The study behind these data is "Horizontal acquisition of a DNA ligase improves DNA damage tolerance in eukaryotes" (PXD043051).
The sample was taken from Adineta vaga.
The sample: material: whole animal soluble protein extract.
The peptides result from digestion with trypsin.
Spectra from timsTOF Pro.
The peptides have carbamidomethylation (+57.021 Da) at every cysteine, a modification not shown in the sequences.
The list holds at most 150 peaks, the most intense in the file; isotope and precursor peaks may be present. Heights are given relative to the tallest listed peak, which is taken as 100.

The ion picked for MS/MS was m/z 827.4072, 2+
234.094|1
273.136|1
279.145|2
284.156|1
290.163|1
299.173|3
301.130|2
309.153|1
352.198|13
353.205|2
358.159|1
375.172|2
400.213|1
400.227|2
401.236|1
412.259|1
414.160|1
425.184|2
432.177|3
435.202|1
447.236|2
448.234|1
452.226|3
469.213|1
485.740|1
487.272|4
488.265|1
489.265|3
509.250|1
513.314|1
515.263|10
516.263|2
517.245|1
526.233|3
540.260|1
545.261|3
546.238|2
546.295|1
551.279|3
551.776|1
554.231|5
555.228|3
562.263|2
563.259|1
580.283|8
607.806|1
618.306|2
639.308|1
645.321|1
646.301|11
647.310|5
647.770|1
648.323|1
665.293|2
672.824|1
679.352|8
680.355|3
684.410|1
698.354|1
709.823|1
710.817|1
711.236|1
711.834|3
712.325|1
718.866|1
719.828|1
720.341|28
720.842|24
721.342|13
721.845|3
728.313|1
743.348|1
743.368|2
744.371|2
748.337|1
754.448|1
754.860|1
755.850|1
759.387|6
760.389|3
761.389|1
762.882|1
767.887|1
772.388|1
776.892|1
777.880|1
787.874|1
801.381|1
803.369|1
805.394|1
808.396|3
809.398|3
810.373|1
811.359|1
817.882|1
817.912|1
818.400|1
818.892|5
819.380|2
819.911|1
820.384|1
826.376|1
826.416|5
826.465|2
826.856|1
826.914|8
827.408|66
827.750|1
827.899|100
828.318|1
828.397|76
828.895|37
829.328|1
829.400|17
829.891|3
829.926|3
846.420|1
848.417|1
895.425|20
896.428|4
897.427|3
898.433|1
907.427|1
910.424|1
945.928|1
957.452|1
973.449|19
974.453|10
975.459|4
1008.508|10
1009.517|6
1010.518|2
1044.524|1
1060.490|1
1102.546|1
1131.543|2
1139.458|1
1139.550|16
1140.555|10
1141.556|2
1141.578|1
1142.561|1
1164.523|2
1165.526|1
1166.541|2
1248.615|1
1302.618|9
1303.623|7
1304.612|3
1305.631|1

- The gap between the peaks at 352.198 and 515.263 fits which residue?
  Spacing 163.065 -> tyrosine (Y), residue mass 163.063.

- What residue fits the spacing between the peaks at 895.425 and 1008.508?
  The spacing of 113.083 matches leucine or isoleucine (L/I), whose residue mass is 113.084.

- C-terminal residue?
  Arginine [R].

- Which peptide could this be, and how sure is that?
  1. TIHYMISEVQYGGR - high

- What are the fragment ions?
  273.136: int HY-CO, 301.130: int HY, 352.198: b3+, 353.205: b3+ iso1, 435.202: y4-NH3+, 452.226: y4+, 515.263: b4+, 516.263: b4+ iso1, 563.259: y5-NH3+, 580.283: y5+, 618.306: a5+, 646.301: b5+, 679.352: y6+, 680.355: y6+ iso1, 711.834: b12++, 720.341: y12++, 720.842: y12++ iso1, 721.342: y12++ iso2, 721.845: y12++ iso3, 759.387: b6+, 760.389: b6+ iso1, 761.389: b6+ iso2, 767.887: y13-H2O++, 776.892: y13++, 808.396: y7+, 818.400: precursor-H2O++, 818.892: precursor-NH3++, 827.408: precursor++, 846.420: b7+, 895.425: y8+, 896.428: y8+ iso1, 897.427: y8+ iso2, 898.433: y8+ iso3, 957.452: b8-H2O+, 1008.508: y9+, 1009.517: y9+ iso1, 1010.518: y9+ iso2, 1139.550: y10+, 1140.555: y10+ iso1, 1141.556: y10+ iso2, 1142.561: y10+ iso3, 1302.618: y11+, 1303.623: y11+ iso1

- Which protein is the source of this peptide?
  AAA+ ATPase domain-containing protein (EDS130_LOCUS21941, A0A814RSU4, Adineta ricciae), residues 4413 to 4426; number of other genes with the same peptide: 18.

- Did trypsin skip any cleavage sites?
  Count: 0.

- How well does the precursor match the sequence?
  The expected m/z is 827.4063, making the error +1.1 ppm.